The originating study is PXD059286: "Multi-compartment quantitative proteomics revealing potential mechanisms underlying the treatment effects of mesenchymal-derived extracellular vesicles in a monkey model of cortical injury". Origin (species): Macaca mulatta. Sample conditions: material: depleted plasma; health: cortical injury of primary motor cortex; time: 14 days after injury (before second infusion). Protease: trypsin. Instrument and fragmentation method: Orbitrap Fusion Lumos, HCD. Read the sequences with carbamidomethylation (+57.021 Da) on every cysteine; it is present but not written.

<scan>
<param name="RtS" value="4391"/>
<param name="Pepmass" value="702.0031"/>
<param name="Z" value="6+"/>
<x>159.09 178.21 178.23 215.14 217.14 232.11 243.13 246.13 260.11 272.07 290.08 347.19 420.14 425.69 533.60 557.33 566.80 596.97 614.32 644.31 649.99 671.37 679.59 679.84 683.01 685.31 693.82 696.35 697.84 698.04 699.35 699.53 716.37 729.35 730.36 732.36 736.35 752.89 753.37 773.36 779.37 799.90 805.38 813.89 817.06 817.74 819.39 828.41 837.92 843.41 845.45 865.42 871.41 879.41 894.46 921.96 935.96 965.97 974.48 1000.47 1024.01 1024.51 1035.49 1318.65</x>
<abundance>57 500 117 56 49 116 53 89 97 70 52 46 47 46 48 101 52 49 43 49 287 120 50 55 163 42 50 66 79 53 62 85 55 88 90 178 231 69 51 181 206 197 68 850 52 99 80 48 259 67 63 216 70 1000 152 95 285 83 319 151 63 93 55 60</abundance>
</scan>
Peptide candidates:
1. IGDTWRRPHETGGYMLECVCLGNGKGEWTCKPIAEK with an M+1 precursor | 90%
Calculated mass: 4204.9703 Da
Share of listed intensity explained: 63%
Cleavages seen: 14 of 35
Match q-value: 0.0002
From protein: Fibronectin (FN1, G7N8U7)
Neutral mass: 4205.975 Da (M+1 peak)
Stretches of unproven order: I1-G13, G22-K25, G26-E27, W28-T29, C30-K31, P32-I33, A34-K36
Peak labels:
b15++ 879.41
b14++ 813.89
y17++ 974.48
y17+++ 649.99
b16++ 935.96
y15++ 837.92
y19+++ 736.35
y20+++ 779.37
b13++ 732.36
y18+++ 683.01
y16++ 894.46
b17++ 1000.47
CV-CO internal 232.11
y5+ 557.33
CV internal 260.11
y18++ 13C 1024.51
y17-NH3++ 965.97
EC-H2O internal 272.07
b14-NH3++ 805.38
y18++ 1024.01
y7+ 845.45
y11+ 1318.65
W immonium 159.09
LE-CO internal 215.14
LE internal 243.13
EC internal 290.08
y9++ 566.80
y21+++ 817.06
CVC internal 420.14
y3+ 347.19